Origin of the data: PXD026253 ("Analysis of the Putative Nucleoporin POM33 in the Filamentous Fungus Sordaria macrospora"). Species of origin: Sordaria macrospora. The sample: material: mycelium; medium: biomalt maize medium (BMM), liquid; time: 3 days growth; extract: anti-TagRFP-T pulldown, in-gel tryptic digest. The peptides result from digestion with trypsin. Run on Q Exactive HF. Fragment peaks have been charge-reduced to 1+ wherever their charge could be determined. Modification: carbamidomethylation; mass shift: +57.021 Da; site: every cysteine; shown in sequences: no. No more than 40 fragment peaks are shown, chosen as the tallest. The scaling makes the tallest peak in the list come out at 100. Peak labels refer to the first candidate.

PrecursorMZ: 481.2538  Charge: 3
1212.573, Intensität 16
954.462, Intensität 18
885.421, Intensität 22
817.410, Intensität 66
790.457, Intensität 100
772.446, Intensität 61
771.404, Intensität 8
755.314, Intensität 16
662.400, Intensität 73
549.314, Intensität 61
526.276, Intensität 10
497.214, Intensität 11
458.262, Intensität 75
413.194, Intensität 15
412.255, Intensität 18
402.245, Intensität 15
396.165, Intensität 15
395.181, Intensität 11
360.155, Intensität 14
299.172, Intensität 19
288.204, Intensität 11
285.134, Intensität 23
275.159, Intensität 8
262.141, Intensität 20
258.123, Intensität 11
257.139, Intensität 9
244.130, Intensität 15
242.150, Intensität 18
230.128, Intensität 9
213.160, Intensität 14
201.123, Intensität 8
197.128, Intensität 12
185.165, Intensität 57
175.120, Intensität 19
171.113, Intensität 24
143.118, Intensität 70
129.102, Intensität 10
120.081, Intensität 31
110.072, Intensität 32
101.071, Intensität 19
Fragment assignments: 120.081 [Imm-F], 175.120 [y1], 244.130 [b2], 275.159 [y4^2+], 288.204 [y2], 402.245 [y3], 526.276 [y8^2+], 549.314 [y4]
Possible identities:
1) KDFLPYEFNLR - almost certain
Mods: none; Calculated mass: 1440.7402 Da; Cleavages seen: 6 of 10; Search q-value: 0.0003; Protein: Uncharacterized protein (SMACR_00659, A0A8S8ZSS0); Order not shown by the fragments: K1-D2, L4-E7